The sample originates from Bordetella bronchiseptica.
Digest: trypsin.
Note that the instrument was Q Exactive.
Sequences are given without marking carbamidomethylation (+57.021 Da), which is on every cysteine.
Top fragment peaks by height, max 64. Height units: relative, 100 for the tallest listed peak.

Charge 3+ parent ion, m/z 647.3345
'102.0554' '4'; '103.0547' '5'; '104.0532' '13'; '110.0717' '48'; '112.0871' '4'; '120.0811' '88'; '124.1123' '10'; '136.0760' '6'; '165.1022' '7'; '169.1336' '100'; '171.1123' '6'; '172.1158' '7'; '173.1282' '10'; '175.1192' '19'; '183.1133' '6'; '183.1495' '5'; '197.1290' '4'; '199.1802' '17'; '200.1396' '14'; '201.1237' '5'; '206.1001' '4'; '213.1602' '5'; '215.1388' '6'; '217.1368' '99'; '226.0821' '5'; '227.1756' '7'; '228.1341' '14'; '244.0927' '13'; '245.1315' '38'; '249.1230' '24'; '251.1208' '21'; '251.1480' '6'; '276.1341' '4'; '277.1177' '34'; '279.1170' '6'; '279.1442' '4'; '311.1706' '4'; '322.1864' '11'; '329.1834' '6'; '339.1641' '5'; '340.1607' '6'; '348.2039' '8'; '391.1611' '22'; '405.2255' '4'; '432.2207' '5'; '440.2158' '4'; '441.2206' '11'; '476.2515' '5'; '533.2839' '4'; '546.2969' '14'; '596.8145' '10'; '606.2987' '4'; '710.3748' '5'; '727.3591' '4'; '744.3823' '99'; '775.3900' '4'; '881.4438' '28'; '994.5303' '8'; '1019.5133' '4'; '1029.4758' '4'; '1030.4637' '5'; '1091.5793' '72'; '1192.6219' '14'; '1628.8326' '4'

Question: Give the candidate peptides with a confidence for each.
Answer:
1) IMFENLTPLHPNQVMR, 0.99

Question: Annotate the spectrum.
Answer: y1 +R (175.1192), y3 +VM (405.2255), y4 +Q (533.2839), y6 +PN (744.3823), y7 +H (881.4438), y7++ (441.2206), y8 +L (994.5303), y9 +P (1091.5793), y9++ (546.2969), y10 +T (1192.6219), y10++ (596.8145), y12++ +NL (710.3748), b2 +IM (245.1315), y6-NH3 (727.3591), a2 (217.1368), internal-LT-H2O (197.1290), internal-NL-CO (200.1396), internal-LT (215.1388), internal-EN-H2O (226.0821), internal-NL (228.1341), internal-EN (244.0927), internal-FE-CO (249.1230), internal-MF-CO (251.1208), internal-LH (251.1480), internal-FE (277.1177), internal-MF (279.1170), internal-NLT-H2O (311.1706), internal-NLT (329.1834), internal-PNQ (340.1607), internal-PLH (348.2039), internal-FEN (391.1611), Imm-E (102.0554), Imm-M (104.0532), Imm-H (110.0717), Imm-R-NH3 (112.0871), Imm-F (120.0811)

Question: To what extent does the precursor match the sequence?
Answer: That is an error of +0.4 ppm, since the calculated m/z is 647.3342.

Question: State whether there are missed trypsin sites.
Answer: Zero.